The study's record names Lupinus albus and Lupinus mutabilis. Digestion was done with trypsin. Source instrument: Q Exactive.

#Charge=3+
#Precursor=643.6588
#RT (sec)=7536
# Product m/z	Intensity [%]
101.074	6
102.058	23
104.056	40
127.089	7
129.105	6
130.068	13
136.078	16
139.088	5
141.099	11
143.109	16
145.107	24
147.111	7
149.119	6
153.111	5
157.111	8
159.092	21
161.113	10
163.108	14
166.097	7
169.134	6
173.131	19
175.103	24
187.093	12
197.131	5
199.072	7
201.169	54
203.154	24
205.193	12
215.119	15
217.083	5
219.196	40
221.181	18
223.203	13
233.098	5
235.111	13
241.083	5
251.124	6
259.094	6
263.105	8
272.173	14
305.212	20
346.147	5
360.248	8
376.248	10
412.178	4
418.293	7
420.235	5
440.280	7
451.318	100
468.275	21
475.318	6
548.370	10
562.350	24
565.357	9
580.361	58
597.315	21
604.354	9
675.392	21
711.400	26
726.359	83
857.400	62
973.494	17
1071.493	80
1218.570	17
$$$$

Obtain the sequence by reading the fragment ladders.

The 3+ precursor ion, m/z 643.6588, has neutral mass 1927.955 Da.

Start at 19.018 (water plus a proton) and follow the y series from the C-terminus:
y1 451.318: +432.300 = K(+304.21)
y2 580.361: +129.043 = E
y3 711.400: +131.039 = M
y5 973.494: +262.094 = a gap (could be C(+45.99) + L/I, or D + F, or M + M, in either order)
Final y -> MH+: 955.47 = an unassigned stretch

Reading the b ions from the N-terminus, with a proton (1.007) as the start:
b1 468.275: +467.268 = Y with the terminal +304.21
b2 597.315: +129.040 = E
b3 726.359: +129.044 = E
b4 857.400: +131.041 = M
b6 1071.493: +214.093 = a gap (could be D + V, in either order)
b7 1218.570: +147.077 = F
From the last b ion to the whole peptide (MH+, less water): 692.38 = an unassigned stretch

Given the precursor mass, the b ion at 857.400 and the y ion at 973.494 break bonds that are 99.08 apart: V
Given the precursor mass, the b ion at 1071.493 and the y ion at 973.494 break bonds that are 115.02 apart: D

With a calculated mass of 1927.952 Da, (+304.21)-YEEMVDFMEK(+304.21) is the matched peptide.

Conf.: very high
Peak annotations: 451.318 = y1, 580.361 = y2, 711.400 = y3, 973.494 = y5, 468.275 = b1, 597.315 = b2, 726.359 = b3, 857.400 = b4, 1071.493 = b6, 1218.570 = b7, 562.350 = y2-H2O, 440.280 = a1, 241.083 = int. EE-H2O, 259.094 = int. EE, 305.212 = cleaved tag